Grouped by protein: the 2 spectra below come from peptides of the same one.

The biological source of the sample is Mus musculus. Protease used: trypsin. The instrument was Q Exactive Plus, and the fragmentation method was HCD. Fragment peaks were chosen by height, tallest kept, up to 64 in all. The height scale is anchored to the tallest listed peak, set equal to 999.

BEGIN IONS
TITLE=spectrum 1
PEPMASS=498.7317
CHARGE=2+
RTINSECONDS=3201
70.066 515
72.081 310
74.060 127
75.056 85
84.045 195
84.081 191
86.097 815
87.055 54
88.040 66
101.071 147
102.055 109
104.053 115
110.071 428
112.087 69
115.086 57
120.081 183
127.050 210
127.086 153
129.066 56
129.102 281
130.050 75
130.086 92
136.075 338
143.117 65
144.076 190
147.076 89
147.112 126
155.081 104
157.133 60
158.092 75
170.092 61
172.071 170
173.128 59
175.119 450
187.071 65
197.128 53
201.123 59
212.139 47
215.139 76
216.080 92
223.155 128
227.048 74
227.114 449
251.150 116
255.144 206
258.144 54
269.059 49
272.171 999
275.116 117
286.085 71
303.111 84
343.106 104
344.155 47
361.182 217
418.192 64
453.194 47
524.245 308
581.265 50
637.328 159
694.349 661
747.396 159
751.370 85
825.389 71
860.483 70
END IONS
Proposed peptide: (cam)-NMGLYGER
Confidence: strong, 85%
Other possibilities: none
Fragment annotation: immonium E-H2O 84.045 | immonium L/I 86.097 | immonium N 87.055 | immonium E 102.055 | immonium M 104.053 | immonium R-NH3 112.087 | immonium Y 136.075 | a1 144.076 | y1-NH3 158.092 | b1 172.071 | y1 175.119 | a2 275.116 | b2-NH3 286.085 | b2 303.111 | b3-NH3 343.106 | y3-NH3 344.155 | y3 361.182 | y4 524.245 | y5 637.328 | y6 694.349 | y7 825.389

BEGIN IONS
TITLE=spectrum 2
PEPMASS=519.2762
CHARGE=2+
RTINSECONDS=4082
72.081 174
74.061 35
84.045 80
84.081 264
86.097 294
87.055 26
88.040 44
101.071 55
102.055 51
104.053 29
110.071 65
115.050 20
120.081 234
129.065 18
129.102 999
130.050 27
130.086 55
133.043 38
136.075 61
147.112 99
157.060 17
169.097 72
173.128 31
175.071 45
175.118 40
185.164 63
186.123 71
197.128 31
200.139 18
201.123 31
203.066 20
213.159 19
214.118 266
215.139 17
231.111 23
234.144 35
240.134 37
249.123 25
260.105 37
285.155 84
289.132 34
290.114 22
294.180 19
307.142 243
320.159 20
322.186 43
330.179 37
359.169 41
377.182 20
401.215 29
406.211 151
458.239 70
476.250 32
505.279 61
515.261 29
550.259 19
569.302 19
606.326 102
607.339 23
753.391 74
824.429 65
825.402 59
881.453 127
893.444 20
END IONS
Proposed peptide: (cam)-VGAFTVVC(cam)K
Confidence: strong, 85%
Other possibilities: none
Fragment annotation: immonium V 72.081 | immonium T 74.061 | immonium K-NH3 84.081 | internal-GA-CO 101.071 | immonium F 120.081 | internal-GA 129.065 | a1 129.102 | y1-NH3 130.086 | immonium C(cam) 133.043 | y1 147.112 | internal-TV-CO 173.128 | a2 186.123 | internal-TV 201.123 | b2 214.118 | internal-FT-H2O 231.111 | internal-FT 249.123 | internal-VC(cam) 260.105 | b3 285.155 | y2-H2O 289.132 | y2-NH3 290.114 | y2 307.142 | internal-AFT 320.159 | internal-GAFT 377.182 | y3 406.211 | y4 505.279 | b5-H2O 515.261 | y5 606.326 | y6 753.391 | y7 824.429 | y8 881.453

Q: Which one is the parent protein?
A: Aspartate aminotransferase, mitochondrial (Got2, P05202).

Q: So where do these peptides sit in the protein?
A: NMGLYGER (280-287), VGAFTVVCK (288-296).

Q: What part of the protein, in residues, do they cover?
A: They account for 17 of the protein's 430 residues (4%).